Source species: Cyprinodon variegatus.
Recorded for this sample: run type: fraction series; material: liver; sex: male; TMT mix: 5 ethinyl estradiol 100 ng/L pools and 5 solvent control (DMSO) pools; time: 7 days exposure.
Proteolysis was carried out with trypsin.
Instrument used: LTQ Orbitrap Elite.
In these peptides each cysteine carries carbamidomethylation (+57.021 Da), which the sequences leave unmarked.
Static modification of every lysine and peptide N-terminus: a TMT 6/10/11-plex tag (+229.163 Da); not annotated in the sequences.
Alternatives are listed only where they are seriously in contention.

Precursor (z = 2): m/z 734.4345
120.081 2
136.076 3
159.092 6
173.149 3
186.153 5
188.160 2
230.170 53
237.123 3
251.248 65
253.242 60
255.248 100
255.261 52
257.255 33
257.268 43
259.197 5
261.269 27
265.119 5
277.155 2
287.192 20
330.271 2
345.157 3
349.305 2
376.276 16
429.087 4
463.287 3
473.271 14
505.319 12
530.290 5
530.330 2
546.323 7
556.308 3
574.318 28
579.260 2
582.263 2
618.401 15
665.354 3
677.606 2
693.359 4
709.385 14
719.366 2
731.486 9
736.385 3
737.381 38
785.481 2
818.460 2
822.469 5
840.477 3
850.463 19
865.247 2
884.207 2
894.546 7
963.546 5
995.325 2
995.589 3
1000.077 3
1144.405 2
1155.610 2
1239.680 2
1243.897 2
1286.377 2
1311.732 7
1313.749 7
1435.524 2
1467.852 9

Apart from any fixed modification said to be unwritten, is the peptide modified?
No modification to report.

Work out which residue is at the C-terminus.
Lysine, symbol K.

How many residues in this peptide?
It has 8 residues.

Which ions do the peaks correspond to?
376.28 y1 +K; 505.32 y2 +E; 618.40 y3 +L; 731.49 y4 +I; 894.55 y5 +Y; 995.59 y6 +T; 287.19 b1 +G; 473.27 b2 +W; 574.32 b3 +T; 737.38 b4 +Y; 850.46 b5 +I; 963.55 b6 +L; 556.31 b3-H2O; 719.37 b4-H2O; 259.20 a1; 546.32 a3; 709.39 a4; 822.47 a5; 1467.85 parent; 136.08 Y immonium; 159.09 W immonium; 230.17 cleaved tag

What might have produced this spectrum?
1. GWTYILEK (0.99)

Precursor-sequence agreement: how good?
The m/z calculates to 734.4342, so the error is +0.4 ppm.